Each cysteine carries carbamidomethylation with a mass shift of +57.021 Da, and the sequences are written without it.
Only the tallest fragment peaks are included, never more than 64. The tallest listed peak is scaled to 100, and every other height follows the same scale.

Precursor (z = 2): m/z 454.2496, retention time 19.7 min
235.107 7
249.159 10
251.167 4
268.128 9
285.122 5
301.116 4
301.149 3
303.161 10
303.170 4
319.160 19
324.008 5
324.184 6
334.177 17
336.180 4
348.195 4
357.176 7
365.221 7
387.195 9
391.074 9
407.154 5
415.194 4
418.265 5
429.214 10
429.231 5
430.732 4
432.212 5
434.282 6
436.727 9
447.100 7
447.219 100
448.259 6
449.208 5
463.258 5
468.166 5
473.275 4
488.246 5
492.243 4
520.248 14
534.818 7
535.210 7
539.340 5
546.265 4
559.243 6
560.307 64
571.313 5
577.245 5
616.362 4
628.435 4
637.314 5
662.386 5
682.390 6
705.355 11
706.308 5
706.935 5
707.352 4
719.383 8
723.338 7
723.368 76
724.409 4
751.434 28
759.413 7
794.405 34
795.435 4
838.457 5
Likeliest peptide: IAYIGADGK 99%
PTMs: none; Formula: C41H66N10O13; Calculated mass: 906.4811 Da; Precursor error: +3.9 ppm; Matched intensity: 53%; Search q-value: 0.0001; Observed mass: 906.485 Da
Assigned peaks:
| m/z | ion |
|---|---|
| 235.107 | int(AY) |
| 301.116 | int(GADG) |
| 301.149 | y3-H2O |
| 319.160 | y3 |
| 334.177 | int(YIG) |
| 348.195 | b3 |
| 357.176 | int(IGAD) |
| 429.214 | y5-H2O |
| 447.219 | y5 |
| 560.307 | y6 |
| 571.313 | b6-H2O |
| 705.355 | y7-H2O |
| 723.368 | y7 |
| 794.405 | y8 |

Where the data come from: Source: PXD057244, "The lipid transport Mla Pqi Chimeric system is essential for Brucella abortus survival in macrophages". The sample material stems from Brucella abortus. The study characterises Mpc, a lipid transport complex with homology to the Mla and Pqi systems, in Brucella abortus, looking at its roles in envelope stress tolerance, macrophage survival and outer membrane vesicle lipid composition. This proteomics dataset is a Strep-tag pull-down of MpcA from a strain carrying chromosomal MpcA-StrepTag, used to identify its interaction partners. Conditions of this sample: material: cell lysate; extract: Strep-tag affinity pull-down of MpcA (MagStrep XT beads). Proteolysis was carried out with trypsin. Spectra from timsTOF Pro.